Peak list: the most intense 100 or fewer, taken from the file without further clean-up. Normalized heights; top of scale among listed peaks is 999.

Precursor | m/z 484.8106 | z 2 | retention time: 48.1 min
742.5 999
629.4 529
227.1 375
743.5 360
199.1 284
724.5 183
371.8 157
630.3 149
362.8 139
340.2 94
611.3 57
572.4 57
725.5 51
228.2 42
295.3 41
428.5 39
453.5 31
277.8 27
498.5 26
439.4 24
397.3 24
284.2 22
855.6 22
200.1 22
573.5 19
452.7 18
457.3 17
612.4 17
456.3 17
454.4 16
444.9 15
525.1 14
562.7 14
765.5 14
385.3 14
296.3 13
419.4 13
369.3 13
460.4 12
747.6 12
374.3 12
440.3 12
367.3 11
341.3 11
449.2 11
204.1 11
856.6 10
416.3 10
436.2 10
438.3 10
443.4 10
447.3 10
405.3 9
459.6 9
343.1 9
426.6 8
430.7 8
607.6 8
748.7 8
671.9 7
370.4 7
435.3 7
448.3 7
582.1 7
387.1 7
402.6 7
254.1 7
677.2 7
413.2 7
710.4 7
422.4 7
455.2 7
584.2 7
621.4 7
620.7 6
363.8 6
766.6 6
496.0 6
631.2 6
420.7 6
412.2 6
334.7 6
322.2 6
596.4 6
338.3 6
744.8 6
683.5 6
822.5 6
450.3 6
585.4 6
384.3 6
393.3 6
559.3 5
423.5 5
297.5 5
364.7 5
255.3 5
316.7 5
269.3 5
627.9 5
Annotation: 572.4: y_6; 629.4: y_7; 742.5: y_8; 371.8: y_8^2; 855.6: y_9; 428.5: y_9^2; 227.1: b_2; 340.2: b_3; 397.3: b_4; 498.5: b_5; 277.8: y_6-18^2; 611.3: y_7-18; 724.5: y_8-18; 362.8: y_8-18^2; 199.1: a_2; 573.5: y_6 13C; 612.4: y_7-18 13C; 630.3: y_7 13C; 743.5: y_8 13C; 856.6: y_9 13C
Top hit: LLIGTPGIGK
Probability correct: 85%
Runners-up: ILIGTPGIGK - 15%
I/L variants: identical fragment masses.
Modified residues: none; Formula: C45H81N11O12; Mass error: +0.0 ppm; Backbone bonds with an ion: 5 of 9; Measured neutral mass: 967.607 Da

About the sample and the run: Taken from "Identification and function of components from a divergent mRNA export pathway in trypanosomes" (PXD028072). Biological source: Trypanosoma cruzi Dm28c. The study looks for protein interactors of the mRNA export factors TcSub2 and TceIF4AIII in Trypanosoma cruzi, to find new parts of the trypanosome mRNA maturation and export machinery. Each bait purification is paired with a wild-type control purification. Sample conditions: strain: Dm28c; genotype: wild type. The proteins had been digested by trypsin. Spectra were acquired on LTQ Orbitrap XL ETD. The fragment scans are low resolution (about ±0.5 m/z).